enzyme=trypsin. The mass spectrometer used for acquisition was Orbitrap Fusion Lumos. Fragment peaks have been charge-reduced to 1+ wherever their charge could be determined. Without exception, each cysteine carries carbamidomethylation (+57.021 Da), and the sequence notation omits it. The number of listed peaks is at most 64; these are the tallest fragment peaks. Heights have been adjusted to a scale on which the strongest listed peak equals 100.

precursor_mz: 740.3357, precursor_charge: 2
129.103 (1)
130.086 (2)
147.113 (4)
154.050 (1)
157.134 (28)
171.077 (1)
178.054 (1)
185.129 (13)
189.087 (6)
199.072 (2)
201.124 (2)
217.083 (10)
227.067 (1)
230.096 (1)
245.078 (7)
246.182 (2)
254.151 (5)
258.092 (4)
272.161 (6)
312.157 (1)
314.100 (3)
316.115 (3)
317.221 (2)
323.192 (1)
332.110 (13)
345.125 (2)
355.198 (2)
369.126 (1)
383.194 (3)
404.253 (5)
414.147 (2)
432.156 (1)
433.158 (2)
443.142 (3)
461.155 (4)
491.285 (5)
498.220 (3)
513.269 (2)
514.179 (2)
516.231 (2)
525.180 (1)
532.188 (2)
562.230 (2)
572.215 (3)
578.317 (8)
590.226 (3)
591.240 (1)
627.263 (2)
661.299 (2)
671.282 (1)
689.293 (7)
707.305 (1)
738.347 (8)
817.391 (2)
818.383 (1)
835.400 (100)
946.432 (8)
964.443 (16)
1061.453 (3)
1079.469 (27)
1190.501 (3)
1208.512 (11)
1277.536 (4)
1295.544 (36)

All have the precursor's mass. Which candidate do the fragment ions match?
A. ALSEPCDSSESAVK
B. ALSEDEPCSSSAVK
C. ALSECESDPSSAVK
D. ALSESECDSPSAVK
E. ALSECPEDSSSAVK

ALSEDEPCSSSAVK, option B. The b and y ion matches total 9 for A, 15 for B, 10 for C, 9 for D and 11 for E.

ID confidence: very high, 99%
Assignments:
y8 835.400
y12 1295.544
a2 157.134
y10 1079.469
y9 964.443
int(SED) 332.110
b2 185.129
y11 1208.512
int(SE) 217.083
y6 578.317
y7 738.347
y9-H2O 946.432
int(ED) 245.078
b3 272.161
int(SE-CO) 189.087
b3-H2O 254.151
y4 404.253
y5 491.285
y1 147.113
int(SEDE) 461.155
int(PC) 258.092
y12-H2O 1277.536
int(PCSSSA) 590.226
y10-H2O 1061.453
y11-H2O 1190.501
b4-H2O 383.194
int(SED-H2O) 314.100
b5-H2O 498.220
b5 516.231
y2 246.182
y8-H2O 817.391
int(SE-H2O) 199.072
y1-NH3 130.086
y3 317.221
int(LS) 201.124
int(PCS) 345.125
b6-H2O 627.263
int(ED-H2O) 227.067
int(PC-CO) 230.096
int(PCSS) 432.156
y1-H2O 129.103